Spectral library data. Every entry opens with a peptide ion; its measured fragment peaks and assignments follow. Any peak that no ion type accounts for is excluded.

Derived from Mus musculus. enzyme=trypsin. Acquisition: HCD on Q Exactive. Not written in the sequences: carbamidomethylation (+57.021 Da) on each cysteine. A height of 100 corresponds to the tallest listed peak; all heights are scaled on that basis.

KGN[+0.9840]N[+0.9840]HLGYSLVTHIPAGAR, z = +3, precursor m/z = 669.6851
(471.27; 100) "y5"|(822.46; 31) "y8"|(584.35; 23) "y6"|(721.41; 18) "y7"|(175.12; 15) "y1"|(796.44; 13) "y15²⁺"|(534.76; 12) "b10-H2O²⁺"|(1268.63; 10) "b12-H2O"|(478.22; 9) "b9-H2O²⁺"|(301.15; 9) "b3"|
(1286.63; 9) "b12"|(361.21; 9) "y7²⁺"|(416.18; 8) "b4"|(921.52; 8) "y9"|(712.35; 8) "b13²⁺"|(671.36; 5) "y13²⁺"|(768.90; 4) "b14²⁺"|(411.73; 4) "y8²⁺"|(136.08; 4) "immonium Y"|(703.85; 4) "b13-NH3²⁺"|
(634.82; 4) "b12-H2O²⁺"|(664.01; 4) "precursor-NH3³⁺"|(543.76; 4) "b10²⁺"|(1121.63; 4) "y11"|(853.96; 4) "y16²⁺"|(703.35; 4) "b13-H2O²⁺"|(251.15; 3) "int(HL)"|(1341.73; 3) "y13"|(593.30; 3) "b11²⁺"|(1185.58; 3) "b11"|
(223.15; 3) "int(HL-CO)"|(1086.53; 3) "b10"|(844.95; 3) "y16-H2O²⁺"|(461.27; 3) "y9²⁺"|(454.24; 3) "y5-NH3"|(663.68; 2) "precursor-H2O³⁺"
Estimated confidence: highly likely